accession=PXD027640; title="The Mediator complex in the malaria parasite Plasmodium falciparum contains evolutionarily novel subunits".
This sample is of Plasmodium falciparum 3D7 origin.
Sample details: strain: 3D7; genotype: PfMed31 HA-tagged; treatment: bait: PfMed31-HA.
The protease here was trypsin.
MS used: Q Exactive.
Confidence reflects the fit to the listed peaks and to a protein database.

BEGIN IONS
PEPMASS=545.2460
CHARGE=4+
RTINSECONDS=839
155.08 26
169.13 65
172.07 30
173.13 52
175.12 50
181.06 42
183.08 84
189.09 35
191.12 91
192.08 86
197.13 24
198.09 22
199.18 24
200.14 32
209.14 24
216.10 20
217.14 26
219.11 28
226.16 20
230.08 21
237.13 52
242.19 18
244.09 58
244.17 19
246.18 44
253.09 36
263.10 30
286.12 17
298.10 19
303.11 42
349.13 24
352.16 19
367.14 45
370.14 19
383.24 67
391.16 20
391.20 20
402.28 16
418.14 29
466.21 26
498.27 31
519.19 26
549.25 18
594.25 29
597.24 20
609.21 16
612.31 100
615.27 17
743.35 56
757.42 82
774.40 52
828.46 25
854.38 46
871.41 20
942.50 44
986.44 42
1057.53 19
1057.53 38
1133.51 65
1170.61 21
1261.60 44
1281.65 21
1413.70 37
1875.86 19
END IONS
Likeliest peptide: C(pam)QDTNGNIKFDQMNDHVK
ID confidence: 0.75
Runners-up: another sequence or form - 0.25
Fragment matches:
y2: 246.18
y3: 383.24
y4: 498.27
y5: 612.31
y6: 743.35
y7: 871.41
y8: 986.44
y9: 1133.51
y10: 1261.60
y16: 1875.86
b2: 303.11
b3: 418.14
b4: 519.19
y7-NH3: 854.38
int(NGN): 286.12
int(DHV): 352.16
int(NDH): 367.14
int(FDQ): 391.16
int(KFD): 391.20
int(NDHV): 466.21